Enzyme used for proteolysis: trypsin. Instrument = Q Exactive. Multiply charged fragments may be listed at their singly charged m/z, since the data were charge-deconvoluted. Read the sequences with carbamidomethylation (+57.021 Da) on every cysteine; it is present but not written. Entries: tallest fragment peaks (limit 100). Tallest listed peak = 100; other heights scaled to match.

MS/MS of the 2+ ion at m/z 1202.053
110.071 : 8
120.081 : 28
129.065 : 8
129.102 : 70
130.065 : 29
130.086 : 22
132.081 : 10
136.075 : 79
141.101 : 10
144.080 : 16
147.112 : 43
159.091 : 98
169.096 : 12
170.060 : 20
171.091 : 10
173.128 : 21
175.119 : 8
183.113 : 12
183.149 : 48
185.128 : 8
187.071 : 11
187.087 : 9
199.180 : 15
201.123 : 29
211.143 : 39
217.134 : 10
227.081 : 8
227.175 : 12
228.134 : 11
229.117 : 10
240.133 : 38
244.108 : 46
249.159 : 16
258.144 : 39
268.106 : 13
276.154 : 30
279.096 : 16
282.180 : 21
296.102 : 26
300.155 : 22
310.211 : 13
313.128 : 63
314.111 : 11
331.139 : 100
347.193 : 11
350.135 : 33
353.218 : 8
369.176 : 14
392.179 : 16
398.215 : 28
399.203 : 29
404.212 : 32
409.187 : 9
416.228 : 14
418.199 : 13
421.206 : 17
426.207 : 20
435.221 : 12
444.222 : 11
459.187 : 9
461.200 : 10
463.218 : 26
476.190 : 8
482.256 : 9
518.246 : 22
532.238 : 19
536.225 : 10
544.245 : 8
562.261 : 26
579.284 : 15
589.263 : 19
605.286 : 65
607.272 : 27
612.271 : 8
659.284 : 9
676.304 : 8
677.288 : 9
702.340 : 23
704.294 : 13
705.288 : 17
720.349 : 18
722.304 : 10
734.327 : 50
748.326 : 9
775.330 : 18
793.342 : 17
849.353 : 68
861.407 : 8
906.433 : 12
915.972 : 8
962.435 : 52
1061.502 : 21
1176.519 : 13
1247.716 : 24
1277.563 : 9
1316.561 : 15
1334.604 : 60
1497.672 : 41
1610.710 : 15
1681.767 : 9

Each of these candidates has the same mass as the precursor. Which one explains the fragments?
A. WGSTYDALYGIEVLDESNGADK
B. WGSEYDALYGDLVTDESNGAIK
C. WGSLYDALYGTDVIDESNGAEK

C. Matched b and y ions stand at 4 for A, 3 for B and 20 for C.

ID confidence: 99%
Marked peaks: 129.065 GA internal, 129.102 y1-H2O, 130.086 y1-NH3, 136.075 imm Y, 147.112 y1, 159.091 imm W, 173.128 SL-CO internal, 183.113 SL-H2O internal, 185.128 AL internal, 187.071 DA internal, 201.123 SL internal, 229.117 ID internal, 244.108 b2, 258.144 y2-H2O, 276.154 y2, 279.096 YD internal, 300.155 DAL internal, 313.128 b3-H2O, 331.139 b3, 347.193 y3, 350.135 YDA internal, 392.179 LYD internal, 404.212 y4, 416.228 a4, 421.206 GSLY internal, 426.207 b4-H2O, 435.221 LYGT internal, 444.222 b4, 463.218 LYDA internal, 518.246 y5, 589.263 b5-H2O, 605.286 y6, 659.284 y13-NH3++, 704.294 b6-H2O, 722.304 b6, 734.327 y7, 775.330 b7-H2O, 793.342 b7, 849.353 y8, 906.433 b8, 962.435 y9, 1061.502 y10, 1176.519 y11, 1277.563 y12, 1334.604 y13, 1497.672 y14, 1681.767 y16